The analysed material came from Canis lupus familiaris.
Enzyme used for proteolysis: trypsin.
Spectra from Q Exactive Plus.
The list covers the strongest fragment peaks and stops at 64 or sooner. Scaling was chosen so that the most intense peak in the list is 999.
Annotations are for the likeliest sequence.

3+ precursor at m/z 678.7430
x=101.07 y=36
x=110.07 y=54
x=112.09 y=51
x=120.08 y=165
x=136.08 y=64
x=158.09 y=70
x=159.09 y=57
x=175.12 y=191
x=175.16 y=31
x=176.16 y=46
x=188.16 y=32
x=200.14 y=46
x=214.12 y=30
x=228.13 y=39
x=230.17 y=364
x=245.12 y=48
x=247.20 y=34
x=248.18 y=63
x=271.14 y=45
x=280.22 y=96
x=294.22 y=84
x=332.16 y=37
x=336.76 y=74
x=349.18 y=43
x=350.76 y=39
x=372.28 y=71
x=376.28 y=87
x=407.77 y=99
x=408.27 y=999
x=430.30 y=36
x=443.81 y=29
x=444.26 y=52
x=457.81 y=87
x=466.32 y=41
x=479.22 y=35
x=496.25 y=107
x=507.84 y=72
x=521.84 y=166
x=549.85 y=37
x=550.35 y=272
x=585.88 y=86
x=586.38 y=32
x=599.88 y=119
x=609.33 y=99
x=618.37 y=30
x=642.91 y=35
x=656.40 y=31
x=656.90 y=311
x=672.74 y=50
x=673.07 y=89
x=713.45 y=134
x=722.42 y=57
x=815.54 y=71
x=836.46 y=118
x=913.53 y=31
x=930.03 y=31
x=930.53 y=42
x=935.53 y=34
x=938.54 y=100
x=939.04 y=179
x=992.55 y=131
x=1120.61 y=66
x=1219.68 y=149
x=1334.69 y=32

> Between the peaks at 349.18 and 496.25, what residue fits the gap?
Delta = 147.07; match: phenylalanine (F) (residue mass 147.07).

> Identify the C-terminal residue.
R, that is, arginine.

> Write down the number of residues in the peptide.
14 residues long.

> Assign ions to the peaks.
175.12,y1 +R
349.18,y3 +SS
496.25,y4 +F
609.33,y5 +L
722.42,y6 +L
836.46,y7 +N
935.53,y8 +V
992.55,y9 +G
1120.61,y10 +Q
1219.68,y11 +V
1334.69,y12 +D
294.22,b1²⁺ +(+229.16)-K(+229.16)
350.76,b2²⁺ +I
815.54,b3 +D
408.27,b3²⁺
457.81,b4²⁺ +V
521.84,b5²⁺ +Q
550.35,b6²⁺ +G
599.88,b7²⁺ +V
656.90,b8²⁺ +N
713.45,b9²⁺ +L
158.09,y1-NH3
245.12,y2-NH3
332.16,y3-NH3
479.22,y4-NH3
672.74,precursor-H2O³⁺
673.07,precursor-NH3³⁺
200.14,internal-VQ-CO
214.12,internal-VN
228.13,internal-VQ
271.14,internal-GVN
101.07,imm(Q)
112.09,imm(R-NH3)
120.08,imm(F)
230.17,intact tag

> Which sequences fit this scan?
#1 (+229.16)-K(+229.16)IDVQGVNLLFSSR: very strong, 99%

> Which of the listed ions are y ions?
y1, y3, y4, y5, y6, y7, y8, y9, y10, y11 and y12.

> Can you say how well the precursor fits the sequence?
The calculated m/z is 678.7419, so the error is +1.6 ppm.

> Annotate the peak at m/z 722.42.
The m/z 722.42 peak is y6, meaning the last 6 residues (LLFSSR), charge 1+.